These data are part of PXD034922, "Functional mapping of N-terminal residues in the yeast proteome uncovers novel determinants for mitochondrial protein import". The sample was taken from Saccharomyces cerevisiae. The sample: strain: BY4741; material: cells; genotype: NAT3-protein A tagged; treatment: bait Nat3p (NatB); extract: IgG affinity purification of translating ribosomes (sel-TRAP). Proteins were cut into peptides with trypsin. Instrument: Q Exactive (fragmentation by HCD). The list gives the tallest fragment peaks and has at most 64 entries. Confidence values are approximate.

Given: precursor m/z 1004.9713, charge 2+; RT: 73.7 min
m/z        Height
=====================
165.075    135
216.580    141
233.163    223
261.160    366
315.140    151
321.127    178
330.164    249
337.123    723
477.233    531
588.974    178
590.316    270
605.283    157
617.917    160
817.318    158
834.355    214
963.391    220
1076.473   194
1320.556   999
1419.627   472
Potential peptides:
1. FLTDLVDELENDNTDQK (firm, 99%)
Share of listed intensity explained: 71% | Bond coverage: 8 of 16 | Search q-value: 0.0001 | Protein match: Vacuolar morphogenesis protein 6 (VAM6, Q07468) | Residues: 663-679 | Organism: Saccharomyces cerevisiae | Measured neutral mass: 2007.928 Da | Residues whose order the peaks leave open: F1-L2, T3-D4, D7-E8, N11-D12, N13-K17
Ions assigned: 1320.556 is y11; 477.233 is b4; 1419.627 is y12; 261.160 is b2; 590.316 is b5; 330.164 is internal-LTD; 233.163 is a2; 963.391 is y8; 834.355 is y7; 1076.473 is y9; 817.318 is y7-NH3; 605.283 is y5